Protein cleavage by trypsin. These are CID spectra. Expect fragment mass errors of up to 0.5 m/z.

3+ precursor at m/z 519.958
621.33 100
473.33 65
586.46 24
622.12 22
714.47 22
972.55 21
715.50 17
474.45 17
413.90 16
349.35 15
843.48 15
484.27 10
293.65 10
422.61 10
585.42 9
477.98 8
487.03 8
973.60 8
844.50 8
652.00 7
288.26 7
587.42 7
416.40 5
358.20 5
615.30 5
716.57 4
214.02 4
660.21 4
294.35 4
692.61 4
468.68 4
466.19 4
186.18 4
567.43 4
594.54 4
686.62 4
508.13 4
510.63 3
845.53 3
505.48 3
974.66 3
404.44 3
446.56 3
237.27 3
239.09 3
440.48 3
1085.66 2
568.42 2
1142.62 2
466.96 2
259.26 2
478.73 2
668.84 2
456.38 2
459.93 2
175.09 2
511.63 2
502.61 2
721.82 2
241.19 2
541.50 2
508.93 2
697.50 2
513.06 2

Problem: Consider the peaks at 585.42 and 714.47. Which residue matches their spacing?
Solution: Observed difference: 129.05. Matching residue: glutamate (E). Residue mass: 129.04.

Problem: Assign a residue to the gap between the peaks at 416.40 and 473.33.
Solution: Measured gap 56.93 versus residue mass 57.02: a match to glycine (G).

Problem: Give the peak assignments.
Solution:
m/z 175.09: y1
m/z 186.18: b3++
m/z 237.27: y4++
m/z 288.26: y2
m/z 293.65: b5++ or y5++
m/z 416.40: y3
m/z 422.61: b7++ or y7++
m/z 473.33: y4
m/z 474.45: y4 M+1
m/z 477.98: b8-H2O++
m/z 484.27: b4
m/z 567.43: b5-H2O
m/z 585.42: b5
m/z 586.46: y5
m/z 587.42: y5 M+1
m/z 594.54: y10++
m/z 652.00: y11++
m/z 692.61: b12++
m/z 714.47: b6
m/z 843.48: b7
m/z 972.55: b8
m/z 1085.66: b9
m/z 1142.62: b10

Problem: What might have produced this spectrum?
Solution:
- VRDLTEEELGKIR (0.99)